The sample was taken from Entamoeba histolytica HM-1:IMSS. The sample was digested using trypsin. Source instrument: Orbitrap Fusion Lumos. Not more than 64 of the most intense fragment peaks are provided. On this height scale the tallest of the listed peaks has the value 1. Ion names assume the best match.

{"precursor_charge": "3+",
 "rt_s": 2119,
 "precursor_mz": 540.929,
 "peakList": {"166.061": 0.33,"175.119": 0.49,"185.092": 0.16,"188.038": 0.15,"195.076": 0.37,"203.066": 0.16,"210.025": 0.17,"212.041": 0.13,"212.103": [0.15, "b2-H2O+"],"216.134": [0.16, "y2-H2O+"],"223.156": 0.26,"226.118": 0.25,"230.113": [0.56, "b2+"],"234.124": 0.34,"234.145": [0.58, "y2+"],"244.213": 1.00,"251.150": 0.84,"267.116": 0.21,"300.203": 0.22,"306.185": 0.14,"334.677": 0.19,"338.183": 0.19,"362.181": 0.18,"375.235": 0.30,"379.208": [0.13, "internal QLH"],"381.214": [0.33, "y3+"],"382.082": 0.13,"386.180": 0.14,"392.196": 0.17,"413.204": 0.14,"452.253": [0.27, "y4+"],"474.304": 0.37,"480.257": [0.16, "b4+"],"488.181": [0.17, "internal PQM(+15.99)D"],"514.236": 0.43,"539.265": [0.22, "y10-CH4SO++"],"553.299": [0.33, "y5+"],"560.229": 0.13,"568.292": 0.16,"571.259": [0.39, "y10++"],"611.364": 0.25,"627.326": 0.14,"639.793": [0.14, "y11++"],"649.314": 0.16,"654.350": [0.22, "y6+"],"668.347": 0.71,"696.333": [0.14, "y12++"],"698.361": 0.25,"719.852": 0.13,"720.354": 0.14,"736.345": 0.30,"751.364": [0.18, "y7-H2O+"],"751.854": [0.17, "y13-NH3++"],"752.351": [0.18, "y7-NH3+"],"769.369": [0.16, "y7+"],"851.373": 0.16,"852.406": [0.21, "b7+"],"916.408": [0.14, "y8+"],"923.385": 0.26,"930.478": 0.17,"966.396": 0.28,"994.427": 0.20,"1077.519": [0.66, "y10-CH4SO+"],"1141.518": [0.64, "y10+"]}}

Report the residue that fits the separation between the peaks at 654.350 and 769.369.
Delta = 115.019; match: aspartate (D) (residue mass 115.027).

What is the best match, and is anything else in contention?
TQLHPQM(+15.99)DTTAFSK
Estimated probability: 0.99
Not ruled out: -

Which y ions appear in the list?
y2, y3, y4, y5, y6, y7, y8, y10, y11 and y12.

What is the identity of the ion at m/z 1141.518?
At m/z 1141.518 the ion is y10+, which denotes the last 10 residues (PQMDTTAFSK), charge 1+.

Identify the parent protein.
Coatomer subunit delta (EHI_126990, A0A8U0WP69), residues 332 to 345.